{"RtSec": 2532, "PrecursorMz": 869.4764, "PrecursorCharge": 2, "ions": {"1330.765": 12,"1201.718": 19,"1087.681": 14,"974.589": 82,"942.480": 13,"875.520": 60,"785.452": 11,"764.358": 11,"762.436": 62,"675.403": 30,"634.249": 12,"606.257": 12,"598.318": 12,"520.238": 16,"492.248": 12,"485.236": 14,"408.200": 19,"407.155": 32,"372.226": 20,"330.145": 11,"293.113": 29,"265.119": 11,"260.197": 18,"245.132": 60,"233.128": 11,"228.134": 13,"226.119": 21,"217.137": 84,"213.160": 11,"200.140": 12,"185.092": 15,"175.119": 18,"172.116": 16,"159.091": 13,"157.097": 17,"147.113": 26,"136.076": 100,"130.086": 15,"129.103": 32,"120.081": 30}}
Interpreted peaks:
  147.113 y1 +K
  260.197 y2 +L
  675.403 y7
  762.436 y8 +S
  875.520 y9 +L
  974.589 y10 +V
  1087.681 y11 +I
  1201.718 y12 +N
  1330.765 y13 +E
  245.132 b2 +ML
  408.200 b3 +Y
  764.358 b6 +ENI
  129.103 y1-18
  130.086 y1-17
  634.249 b5-17
  217.137 a2
  200.140 int(NI-28)
  213.160 int(IV)
  228.134 int(NI)
  265.119 int(YE-28)
  293.113 int(YE)
  407.155 int(YEN)
  520.238 int(LYEN)
  136.076 immonium Y
Putative peptide: MLYENIVLSGGSTLLK, probability 99%
Chemical formula: C78H132N18O24S
Mass error: -0.0 ppm
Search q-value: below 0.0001
Species: Echinococcus multilocularis
Neutral mass: 1736.938 Da

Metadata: Origin (species): Echinococcus multilocularis. Sample details: material: metacestode vesicle tissue; method: nanoLC C18, Q Exactive, data-dependent label-free. Digestion enzyme: trypsin. Ion dissociation was performed by HCD.